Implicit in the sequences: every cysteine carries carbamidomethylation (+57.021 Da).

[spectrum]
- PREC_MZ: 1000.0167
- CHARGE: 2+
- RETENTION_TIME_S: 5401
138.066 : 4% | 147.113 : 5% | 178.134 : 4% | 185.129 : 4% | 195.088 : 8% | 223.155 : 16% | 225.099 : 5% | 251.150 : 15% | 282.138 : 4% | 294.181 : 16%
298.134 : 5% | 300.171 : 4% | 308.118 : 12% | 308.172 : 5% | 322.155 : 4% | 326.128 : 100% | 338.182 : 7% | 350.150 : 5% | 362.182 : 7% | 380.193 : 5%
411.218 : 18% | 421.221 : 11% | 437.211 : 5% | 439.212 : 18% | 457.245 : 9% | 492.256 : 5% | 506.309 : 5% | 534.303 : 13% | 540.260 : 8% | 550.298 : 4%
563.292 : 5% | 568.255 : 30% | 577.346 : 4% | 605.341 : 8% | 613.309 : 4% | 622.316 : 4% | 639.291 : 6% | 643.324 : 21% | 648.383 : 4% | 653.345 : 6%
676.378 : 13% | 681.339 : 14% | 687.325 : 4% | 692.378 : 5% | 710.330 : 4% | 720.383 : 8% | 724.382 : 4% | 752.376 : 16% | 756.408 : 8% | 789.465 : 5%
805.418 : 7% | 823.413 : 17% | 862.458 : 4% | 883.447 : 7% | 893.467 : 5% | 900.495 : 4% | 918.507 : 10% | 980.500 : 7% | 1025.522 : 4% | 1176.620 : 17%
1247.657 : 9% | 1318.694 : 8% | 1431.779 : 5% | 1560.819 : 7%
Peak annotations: y1 147.113; y2 294.181; y3 457.245; y4 643.324; y5 756.408; y6 893.467; y7 980.500; y9 1176.620; y10 1247.657; y11 1318.694; y12 1431.779; y13 1560.819; b3 326.128; b4 439.212; b5 568.255; b6 681.339; b7 752.376; b8 823.413; b12++ 622.316; b3-H2O 308.118; b12-H2O++ 613.309; a3 298.134; a4 411.218; a5 540.260; a6 653.345; a7 724.382; int(LA) 185.129; int(GH) 195.088; int(HI-CO) 223.155; int(SH) 225.099; int(HI) 251.150; int(IW) 300.171; int(GHI) 308.172; int(WY-CO) 322.155; int(SHI) 338.182; int(WY) 350.150; int(HIE-H2O) 362.182; int(HIE) 380.193; int(PVSH) 421.221; int(GHIE) 437.211; int(PVSHI) 534.303; int(PVSHIW) 720.383
Rank 1: MGHIELAAPVSHIWYFK (confident)
PTMs: none
Elemental formula: C96H139N23O22S
Error: +0.1 ppm
Share of listed intensity explained: 81%
Bonds covered: 13 of 16
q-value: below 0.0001
Observed mass: 1998.019 Da
Order taken from the database: M1-H3, P9-V10

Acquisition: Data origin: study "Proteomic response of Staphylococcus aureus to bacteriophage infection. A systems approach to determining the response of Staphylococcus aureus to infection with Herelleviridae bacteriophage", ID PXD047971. The sample originates from Staphylococcus aureus. Sample details: strain: SA191REV (sequence type 239); material: cells; medium: LB. Proteins were subjected to digestion with trypsin. Instrument for these spectra: Q Exactive HF.